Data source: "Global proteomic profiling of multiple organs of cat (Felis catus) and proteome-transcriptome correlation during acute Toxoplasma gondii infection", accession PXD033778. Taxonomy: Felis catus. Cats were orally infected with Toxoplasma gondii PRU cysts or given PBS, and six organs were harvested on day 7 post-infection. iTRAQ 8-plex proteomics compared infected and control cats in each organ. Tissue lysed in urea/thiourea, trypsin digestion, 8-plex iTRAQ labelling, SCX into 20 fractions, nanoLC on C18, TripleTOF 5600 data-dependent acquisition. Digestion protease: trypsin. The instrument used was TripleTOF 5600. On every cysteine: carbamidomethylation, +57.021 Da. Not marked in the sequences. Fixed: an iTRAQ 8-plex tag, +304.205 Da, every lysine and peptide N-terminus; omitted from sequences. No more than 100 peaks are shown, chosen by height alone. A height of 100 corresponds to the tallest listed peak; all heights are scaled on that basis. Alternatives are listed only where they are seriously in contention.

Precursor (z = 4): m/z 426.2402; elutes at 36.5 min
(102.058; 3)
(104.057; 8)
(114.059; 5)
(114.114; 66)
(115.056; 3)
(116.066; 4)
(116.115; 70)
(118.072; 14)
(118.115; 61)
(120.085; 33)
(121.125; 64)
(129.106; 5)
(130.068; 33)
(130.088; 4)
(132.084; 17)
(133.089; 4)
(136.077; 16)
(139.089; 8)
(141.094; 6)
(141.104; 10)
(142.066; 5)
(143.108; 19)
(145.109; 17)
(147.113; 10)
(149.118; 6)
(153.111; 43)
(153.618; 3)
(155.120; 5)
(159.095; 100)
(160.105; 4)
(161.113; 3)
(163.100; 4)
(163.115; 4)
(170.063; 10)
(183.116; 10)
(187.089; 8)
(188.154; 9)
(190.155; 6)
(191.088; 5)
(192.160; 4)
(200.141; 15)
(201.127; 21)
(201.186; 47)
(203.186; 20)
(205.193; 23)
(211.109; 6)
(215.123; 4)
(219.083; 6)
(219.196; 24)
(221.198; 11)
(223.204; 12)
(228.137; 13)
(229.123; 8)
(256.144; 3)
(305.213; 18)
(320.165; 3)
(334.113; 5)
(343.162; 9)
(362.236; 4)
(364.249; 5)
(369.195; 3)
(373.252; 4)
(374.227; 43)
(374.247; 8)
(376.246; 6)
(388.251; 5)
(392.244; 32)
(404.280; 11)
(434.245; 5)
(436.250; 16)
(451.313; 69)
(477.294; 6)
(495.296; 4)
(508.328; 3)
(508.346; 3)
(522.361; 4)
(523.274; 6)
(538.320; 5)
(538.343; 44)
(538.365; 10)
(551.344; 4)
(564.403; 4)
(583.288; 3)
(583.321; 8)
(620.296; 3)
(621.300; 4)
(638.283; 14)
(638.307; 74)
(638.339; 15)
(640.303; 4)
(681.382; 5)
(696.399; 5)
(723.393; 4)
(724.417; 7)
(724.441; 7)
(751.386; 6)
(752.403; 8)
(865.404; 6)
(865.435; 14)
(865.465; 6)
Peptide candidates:
#1 SMDINLWSK 99%
Modifications: only the fixed ones
Formula: C62[13C]14H124N18[15N]2O21S
Precursor mass error: -3.8 ppm
Share of listed intensity explained: 32%
Bond coverage: 8 of 8
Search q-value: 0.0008
From protein: PROP1-like PPR domain-containing protein (LRPPRC, A0ABI7XU63)
Residues: 551-559
Species: Felis catus
Order not shown by the fragments: none
Labelled peaks: reporter ion = 114.114; reporter ion = 116.115; reporter ion = 118.115; a1 = 364.249; b1 = 392.244; y1 = 451.313; a2 = 495.296; b2 = 523.274; y2 = 538.343; b3-H2O = 620.296; b3 = 638.307; a4 = 723.393; y3 = 724.441; b4 = 751.386; b5 = 865.435